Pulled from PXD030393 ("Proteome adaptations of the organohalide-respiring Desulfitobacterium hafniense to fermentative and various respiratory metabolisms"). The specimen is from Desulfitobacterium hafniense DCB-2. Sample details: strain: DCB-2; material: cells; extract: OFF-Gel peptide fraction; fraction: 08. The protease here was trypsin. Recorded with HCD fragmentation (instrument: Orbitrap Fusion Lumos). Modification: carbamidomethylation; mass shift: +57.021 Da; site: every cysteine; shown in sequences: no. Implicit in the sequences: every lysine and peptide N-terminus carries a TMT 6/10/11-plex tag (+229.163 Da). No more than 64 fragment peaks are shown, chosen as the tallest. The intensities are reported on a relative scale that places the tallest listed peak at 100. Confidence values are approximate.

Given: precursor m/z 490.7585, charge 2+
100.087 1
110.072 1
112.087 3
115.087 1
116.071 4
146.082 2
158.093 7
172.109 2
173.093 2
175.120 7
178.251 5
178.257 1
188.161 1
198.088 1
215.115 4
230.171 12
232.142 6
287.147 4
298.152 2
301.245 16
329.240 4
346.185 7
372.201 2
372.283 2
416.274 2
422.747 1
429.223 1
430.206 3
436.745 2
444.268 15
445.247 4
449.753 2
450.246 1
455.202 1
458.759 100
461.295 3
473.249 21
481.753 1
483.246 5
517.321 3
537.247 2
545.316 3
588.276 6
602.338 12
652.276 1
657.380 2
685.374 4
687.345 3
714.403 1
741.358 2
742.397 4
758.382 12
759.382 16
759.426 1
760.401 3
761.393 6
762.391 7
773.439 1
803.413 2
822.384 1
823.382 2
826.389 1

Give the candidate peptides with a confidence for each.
{"VDTGM[+15.9949]GR": "near certain, 99%"}

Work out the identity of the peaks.
458.759: p-64^2 | 473.249: y(5)-64 | 301.245: a(1) | 444.268: b(2) | 602.338: b(4) | 230.171: intact tag | 158.093: y(1)-17 | 175.120: y(1) | 232.142: y(2) | 588.276: y(6)-64 | 742.397: b(6)-64 | 329.240: b(1) | 215.115: y(2)-17 | 685.374: b(5)-64 | 517.321: a(3) | 545.316: b(3) | 112.087: immonium R-17 | 537.247: y(5) | 372.201: y(4)-64 | 416.274: a(2) | 481.753: p-18^2 | 652.276: y(6)

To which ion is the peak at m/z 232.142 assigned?
Identity of m/z 232.142: y(2) - the last 2 residues (GR), charge 1+.

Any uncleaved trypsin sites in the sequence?
Zero missed sites.